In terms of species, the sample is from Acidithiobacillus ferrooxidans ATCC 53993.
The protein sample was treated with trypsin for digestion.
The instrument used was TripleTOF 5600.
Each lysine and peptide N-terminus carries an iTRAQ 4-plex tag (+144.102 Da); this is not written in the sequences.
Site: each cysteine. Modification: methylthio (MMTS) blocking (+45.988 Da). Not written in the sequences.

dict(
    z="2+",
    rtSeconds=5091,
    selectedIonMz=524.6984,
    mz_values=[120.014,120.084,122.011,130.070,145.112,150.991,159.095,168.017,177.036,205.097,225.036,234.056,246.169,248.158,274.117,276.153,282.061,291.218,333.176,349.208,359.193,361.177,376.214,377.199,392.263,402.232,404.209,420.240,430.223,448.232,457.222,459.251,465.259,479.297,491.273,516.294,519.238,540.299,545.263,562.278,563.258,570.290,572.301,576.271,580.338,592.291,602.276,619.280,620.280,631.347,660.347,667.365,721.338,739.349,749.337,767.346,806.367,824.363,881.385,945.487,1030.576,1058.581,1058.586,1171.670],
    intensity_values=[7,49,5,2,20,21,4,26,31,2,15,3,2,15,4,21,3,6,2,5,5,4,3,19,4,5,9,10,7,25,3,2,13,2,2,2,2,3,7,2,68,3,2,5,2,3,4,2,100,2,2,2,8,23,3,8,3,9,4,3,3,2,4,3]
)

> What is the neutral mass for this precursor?
The m/z less the proton mass (1.00728), all multiplied by 2, is 1047.382 Da.

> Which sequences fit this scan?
{"MTADGFGGC": "very high, 99%"}

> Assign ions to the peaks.
- 120.084: imm(F)
- 168.017: y1
- 205.097: internal GF
- 225.036: y2
- 248.158: a1
- 276.153: b1
- 282.061: y3
- 349.208: a2
- 359.193: b2-H2O
- 377.199: b2
- 420.240: a3
- 430.223: b3-H2O
- 448.232: b3
- 563.258: b4
- 602.276: b5-H2O
- 620.280: b5
- 739.349: a6
- 749.337: b6-H2O
- 767.346: b6
- 806.367: b7-H2O
- 824.363: b7
- 881.385: b8

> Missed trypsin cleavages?
None present.

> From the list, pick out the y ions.
y1, y2 and y3.

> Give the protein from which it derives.
Glycine cleavage system H protein (gcvH, A0A2W1KMN8), residues 137 to 145.